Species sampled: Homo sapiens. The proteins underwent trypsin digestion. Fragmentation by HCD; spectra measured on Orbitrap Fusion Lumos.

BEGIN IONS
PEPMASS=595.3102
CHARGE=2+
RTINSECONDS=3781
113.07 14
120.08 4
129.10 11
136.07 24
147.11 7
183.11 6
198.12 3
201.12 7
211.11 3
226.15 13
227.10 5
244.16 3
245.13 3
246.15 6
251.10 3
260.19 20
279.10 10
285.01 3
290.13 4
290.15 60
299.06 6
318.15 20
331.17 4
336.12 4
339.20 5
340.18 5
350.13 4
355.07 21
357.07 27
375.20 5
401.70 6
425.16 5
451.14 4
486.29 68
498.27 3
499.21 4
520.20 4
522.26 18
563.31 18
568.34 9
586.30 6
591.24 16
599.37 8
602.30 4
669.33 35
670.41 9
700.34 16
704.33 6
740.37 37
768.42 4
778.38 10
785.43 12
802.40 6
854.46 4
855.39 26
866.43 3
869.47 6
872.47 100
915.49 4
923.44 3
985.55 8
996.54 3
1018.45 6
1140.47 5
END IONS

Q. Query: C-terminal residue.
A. K = lysine.

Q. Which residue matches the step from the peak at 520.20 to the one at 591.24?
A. Subtraction gives 71.04, which matches the residue mass of alanine (A) (71.04).

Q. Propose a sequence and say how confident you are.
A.
#1 [+57.0215]-M[+15.9949]ISDAIPELK, probability 0.90

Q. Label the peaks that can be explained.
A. 872.47 [y8] | 486.29 [y4] | 290.15 [a2] | 318.15 [b2] | 260.19 [y2] | 563.31 [precursor-CH4SO++] | 591.24 [b5] | 785.43 [y7] | 129.10 [y1-H2O] | 670.41 [y6] | 599.37 [y5] | 985.55 [y9] | 201.12 [int. IS] | 147.11 [y1] | 183.11 [int. IS-H2O] | 586.30 [precursor-H2O++] | 704.33 [b6] | 227.10 [int. PE] | 340.18 [int. IPE] | 520.20 [b4] | 854.46 [y8-H2O]